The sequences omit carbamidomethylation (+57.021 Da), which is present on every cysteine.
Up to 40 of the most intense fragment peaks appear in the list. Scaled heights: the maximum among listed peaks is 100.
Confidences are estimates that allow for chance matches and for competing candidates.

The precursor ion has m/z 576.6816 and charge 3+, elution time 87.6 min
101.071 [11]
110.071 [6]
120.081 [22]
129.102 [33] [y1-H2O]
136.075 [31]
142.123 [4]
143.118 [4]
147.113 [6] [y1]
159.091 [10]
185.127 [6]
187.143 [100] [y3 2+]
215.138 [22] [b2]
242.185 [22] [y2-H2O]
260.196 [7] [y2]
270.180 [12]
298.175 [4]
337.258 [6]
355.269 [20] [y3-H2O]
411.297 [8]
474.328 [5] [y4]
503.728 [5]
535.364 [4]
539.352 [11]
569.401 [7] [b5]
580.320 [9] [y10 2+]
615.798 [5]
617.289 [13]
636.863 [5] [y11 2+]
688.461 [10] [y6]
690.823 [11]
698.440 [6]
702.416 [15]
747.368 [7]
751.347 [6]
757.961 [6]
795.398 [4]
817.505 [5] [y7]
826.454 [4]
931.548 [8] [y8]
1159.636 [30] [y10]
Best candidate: TILKIPMNELTTILK
Reliability: secure
Modified residues: none | Precursor mass error: -2.1 ppm | Matched intensity: 57% | From protein: Centromere protein N (CENPN, Q96H22) | Position in protein: 12-26 | Organism: Homo sapiens | Precursor neutral mass: 1727.023 Da | Order not shown by the fragments: T1-I2, L3-K4, P6-M7, L10-T11

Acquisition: Sample: Homo sapiens. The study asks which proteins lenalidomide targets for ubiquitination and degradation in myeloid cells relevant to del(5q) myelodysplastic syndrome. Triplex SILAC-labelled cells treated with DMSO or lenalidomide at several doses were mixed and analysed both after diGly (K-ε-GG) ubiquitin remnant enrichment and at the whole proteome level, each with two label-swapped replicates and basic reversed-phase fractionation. Proteins were proteolysed with trypsin. Dissociation method: HCD.